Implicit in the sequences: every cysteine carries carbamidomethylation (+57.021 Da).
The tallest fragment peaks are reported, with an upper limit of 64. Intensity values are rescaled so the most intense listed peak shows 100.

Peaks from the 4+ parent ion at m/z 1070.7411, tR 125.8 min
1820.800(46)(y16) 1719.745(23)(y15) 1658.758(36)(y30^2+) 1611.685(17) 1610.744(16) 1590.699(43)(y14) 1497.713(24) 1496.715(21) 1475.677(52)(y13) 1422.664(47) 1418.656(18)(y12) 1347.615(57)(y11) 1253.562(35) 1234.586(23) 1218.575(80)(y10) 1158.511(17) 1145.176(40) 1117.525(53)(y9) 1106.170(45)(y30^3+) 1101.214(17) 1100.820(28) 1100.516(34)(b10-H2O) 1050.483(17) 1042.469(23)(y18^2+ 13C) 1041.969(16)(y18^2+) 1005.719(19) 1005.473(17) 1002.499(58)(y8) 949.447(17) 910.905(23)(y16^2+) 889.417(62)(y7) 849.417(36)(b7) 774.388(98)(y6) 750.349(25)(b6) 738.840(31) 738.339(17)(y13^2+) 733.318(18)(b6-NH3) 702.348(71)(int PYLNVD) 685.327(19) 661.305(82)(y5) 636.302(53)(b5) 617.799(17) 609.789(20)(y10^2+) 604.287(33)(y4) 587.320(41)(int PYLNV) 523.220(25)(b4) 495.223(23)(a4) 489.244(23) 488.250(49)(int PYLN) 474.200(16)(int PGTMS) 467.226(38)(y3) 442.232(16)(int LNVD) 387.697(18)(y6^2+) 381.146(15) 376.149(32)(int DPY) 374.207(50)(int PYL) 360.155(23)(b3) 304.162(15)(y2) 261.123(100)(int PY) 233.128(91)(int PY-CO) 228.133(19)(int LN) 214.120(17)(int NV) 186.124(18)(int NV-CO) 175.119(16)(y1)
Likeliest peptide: FDPYLNVDPGTMSPLQHGEVYVTEDGAETDLDLGHYER
Estimated confidence: high
Mods: none
Chemical formula: C188H275N47O66S
Theoretical neutral mass: 4278.9328 Da
Mass error: +0.6 ppm
Backbone bonds with an ion: 23 of 37
Protein: CTP synthase (pyrG, Q6MPP0)
Protein positions: 41-78
Organism: Bdellovibrio bacteriovorus
Neutral mass: 4278.935 Da

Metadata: Sample conditions: organism: Bdellovibrio bacteriovorus; material: cells; extract: whole cell extract; method: Q Exactive, HCD, 120 min gradient. The peptides result from digestion with trypsin. MS2 fragmentation method: HCD.